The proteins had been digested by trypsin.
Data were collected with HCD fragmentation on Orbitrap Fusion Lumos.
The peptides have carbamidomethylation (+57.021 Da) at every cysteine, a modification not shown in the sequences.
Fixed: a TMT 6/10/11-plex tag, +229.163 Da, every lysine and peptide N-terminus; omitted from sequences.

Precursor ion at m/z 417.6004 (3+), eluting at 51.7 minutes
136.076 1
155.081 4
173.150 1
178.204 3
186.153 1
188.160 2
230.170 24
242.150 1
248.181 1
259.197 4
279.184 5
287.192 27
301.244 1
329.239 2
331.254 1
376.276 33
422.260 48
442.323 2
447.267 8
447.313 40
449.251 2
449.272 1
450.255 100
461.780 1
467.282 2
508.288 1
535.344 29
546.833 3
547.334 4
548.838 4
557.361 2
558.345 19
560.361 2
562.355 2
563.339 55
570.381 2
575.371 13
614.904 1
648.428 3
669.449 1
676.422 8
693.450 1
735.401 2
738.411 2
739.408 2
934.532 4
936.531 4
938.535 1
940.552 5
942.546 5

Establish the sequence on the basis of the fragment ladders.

The precursor ion (m/z 417.6004, charge 3+) has a neutral mass of 1249.779 Da.

Series: y; read from: C-terminus; start: water plus a proton (19.018):
y1 376.276: +357.258 = K(+229.16)
y2 447.313: +71.037 = A
y3 575.371: +128.058 = Q
Gap between the last y ion and the whole peptide (MH+): 675.42 = residues left unassigned

b series (read from the N-terminus; start 1.007, a proton):
b1 287.192: +286.185 = G with the terminal +229.16
b2 450.255: +163.063 = Y
b3 563.339: +113.084 = L/I
b4 676.422: +113.083 = L/I
What remains between the final b ion and the whole peptide (MH+, less water)? 556.35 = residues left unassigned

The matched peptide is GYILQAK, calculated mass 1249.780 Da. Caveat: nothing in these steps tells L from I.

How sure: confident
Peak assignments:
136.076 imm(Y)
230.170 cleaved tag
242.150 internal-LQ
259.197 a1
287.192 b1
376.276 y1
422.260 a2
447.313 y2
450.255 b2
535.344 a3
557.361 y3-H2O
558.345 y3-NH3
563.339 b3
575.371 y3
648.428 a4
676.422 b4